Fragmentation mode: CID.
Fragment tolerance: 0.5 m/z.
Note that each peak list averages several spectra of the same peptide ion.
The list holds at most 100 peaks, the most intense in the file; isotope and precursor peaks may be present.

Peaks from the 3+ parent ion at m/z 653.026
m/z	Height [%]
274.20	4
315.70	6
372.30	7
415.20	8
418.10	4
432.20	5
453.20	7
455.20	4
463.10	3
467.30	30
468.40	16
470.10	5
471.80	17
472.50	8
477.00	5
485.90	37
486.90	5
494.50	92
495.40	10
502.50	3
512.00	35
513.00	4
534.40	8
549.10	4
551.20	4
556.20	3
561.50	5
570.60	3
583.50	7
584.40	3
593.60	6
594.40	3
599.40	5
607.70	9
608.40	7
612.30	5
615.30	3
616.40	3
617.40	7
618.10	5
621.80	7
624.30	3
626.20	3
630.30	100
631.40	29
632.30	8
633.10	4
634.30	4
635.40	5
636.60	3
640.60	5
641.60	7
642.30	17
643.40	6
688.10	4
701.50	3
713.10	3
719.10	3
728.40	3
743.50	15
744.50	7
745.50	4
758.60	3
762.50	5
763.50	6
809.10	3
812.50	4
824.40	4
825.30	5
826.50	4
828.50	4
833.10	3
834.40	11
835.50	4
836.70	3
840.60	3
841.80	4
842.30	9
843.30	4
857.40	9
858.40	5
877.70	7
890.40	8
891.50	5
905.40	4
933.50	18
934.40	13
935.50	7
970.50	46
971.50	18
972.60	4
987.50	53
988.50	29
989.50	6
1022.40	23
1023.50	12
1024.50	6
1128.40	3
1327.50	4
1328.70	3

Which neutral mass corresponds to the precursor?
Result 1956.056 Da; calc: (m/z − 1.00728) × 3.

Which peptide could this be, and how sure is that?
1. KLVELC(+57.02)NLPFLPTPMGK [99%]

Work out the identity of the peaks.
432.20 = y4, 630.30 = y6, 890.40 = y8, 987.50 = y9, 494.50 = y9(2+), 583.50 = b5, 857.40 = b7, 970.50 = b8, 485.90 = b8(2+), 415.20 = y4-17, 612.30 = y6-18, 453.20 = b4-17, 607.70 = y11(2+) or b10(2+), 743.50 = y7 or b6, 584.40 = b5 isotope, 631.40 = y6 isotope, 891.50 = y8 isotope, 971.50 = b8 isotope, 988.50 = y9 isotope

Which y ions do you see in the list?
y4, y6, y8 and y9.

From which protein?
2-hydroxyacyl-CoA lyase 1 (Hacl1, Q8CHM7), residues 238 to 254.

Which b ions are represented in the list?
b5, b7 and b8.